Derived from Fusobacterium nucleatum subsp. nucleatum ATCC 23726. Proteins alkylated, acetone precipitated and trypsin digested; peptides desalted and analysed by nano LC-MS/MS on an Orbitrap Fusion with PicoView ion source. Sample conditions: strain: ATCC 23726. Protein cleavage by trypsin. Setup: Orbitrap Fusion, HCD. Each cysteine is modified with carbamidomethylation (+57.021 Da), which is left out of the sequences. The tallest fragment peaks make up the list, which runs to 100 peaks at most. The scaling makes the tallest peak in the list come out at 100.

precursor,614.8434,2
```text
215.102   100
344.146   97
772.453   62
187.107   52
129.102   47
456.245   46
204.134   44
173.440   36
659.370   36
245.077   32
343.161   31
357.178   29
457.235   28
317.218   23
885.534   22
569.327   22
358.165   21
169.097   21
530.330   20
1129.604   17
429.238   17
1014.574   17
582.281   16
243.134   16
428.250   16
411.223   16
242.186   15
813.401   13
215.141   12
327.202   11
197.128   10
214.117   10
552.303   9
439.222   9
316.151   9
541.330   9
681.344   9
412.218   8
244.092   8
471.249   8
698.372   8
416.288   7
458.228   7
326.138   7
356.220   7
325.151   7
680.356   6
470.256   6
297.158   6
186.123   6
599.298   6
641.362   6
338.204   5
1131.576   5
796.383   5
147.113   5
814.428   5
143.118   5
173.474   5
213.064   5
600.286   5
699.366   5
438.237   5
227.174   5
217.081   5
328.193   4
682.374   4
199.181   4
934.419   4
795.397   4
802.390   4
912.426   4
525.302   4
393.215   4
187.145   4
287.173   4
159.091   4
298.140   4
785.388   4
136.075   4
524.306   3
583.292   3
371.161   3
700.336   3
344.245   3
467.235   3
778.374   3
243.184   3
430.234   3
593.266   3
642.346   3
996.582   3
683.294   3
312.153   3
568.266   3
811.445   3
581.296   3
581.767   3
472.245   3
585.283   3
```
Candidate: VDEIIENVLKG (99%)
Modifications: none
Calculated monoisotopic mass: 1227.6711 Da
Mass error: +1.0 ppm
Matched intensity: 67%
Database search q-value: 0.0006
Source protein: Glycosyltransferase, group 1 family protein (HMPREF0397_1952, D5RFG7)
Residues: 393-403
Species: Fusobacterium nucleatum
Residues the ladder does not order: K10-G11
Interpreted peaks: b2 215.10 | b3 344.15 | y7 772.45 | a2 187.11 | internal IENV 456.25 | y2 204.13 | y6 659.37 | internal DE 245.08 | internal ENV 343.16 | internal IEN 357.18 | b4 457.24 | y3 317.22 | y8 885.53 | y5 530.33 | y10 1129.60 | y9 1014.57 | internal EI 243.13 | internal LK 242.19 | b7 813.40 | internal EI-CO 215.14 | internal NVL 327.20 | internal NV 214.12 | b5-H2O 552.30 | b4-H2O 439.22 | a3 316.15 | b6-H2O 681.34 | internal EN 244.09 | y4 416.29 | b3-H2O 326.14 | internal EII 356.22 | internal ENV-H2O 325.15 | internal IIEN 470.26 | y2-H2O 186.12 | y6-H2O 641.36 | internal EII-H2O 338.20 | b7-NH3 796.38 | b6 699.37 | internal II 227.17 | internal DE-CO 217.08 | internal II-CO 199.18 | b7-H2O 795.40 | y6-NH3 642.35 | y9-H2O 996.58